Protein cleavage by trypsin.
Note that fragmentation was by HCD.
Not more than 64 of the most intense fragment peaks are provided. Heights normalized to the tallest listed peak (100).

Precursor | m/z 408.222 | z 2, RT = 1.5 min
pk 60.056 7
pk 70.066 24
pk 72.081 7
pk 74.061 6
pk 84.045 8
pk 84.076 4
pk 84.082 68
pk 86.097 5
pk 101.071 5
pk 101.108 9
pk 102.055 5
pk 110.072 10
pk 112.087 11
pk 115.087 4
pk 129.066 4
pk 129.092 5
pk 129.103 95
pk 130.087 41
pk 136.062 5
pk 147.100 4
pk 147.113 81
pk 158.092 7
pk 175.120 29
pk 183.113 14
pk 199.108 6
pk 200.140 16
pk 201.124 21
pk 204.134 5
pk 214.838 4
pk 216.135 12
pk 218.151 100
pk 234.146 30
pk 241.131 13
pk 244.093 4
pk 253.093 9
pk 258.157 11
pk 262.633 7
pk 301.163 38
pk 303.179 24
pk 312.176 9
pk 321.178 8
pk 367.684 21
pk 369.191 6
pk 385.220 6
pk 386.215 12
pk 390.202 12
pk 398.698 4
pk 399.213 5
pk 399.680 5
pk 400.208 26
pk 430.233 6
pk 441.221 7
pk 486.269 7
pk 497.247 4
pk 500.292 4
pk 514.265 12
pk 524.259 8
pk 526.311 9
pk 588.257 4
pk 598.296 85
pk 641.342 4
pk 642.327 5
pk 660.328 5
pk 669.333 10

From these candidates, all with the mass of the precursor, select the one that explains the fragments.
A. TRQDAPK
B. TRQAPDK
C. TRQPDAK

TRQPDAK, option C. Matches (b and y ions) = 5 for A, 5 for B and 7 for C.

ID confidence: 95%
Interpreted peaks: immonium P = 70.066; a1 = 74.061; immonium Q-NH3 = 84.045; immonium K-NH3 = 84.082; immonium Q = 101.071; immonium K = 101.108; immonium R-NH3 = 112.087; y1-H2O = 129.103; y1-NH3 = 130.087; y1 = 147.113; y2-H2O = 200.140; y2-NH3 = 201.124; y2 = 218.151; b2-NH3 = 241.131; b2 = 258.157; b3-NH3 = 369.191; b3 = 386.215; y4 = 430.233; RQPD internal = 497.247; b5 = 598.296; a6 = 641.342; b6 = 669.333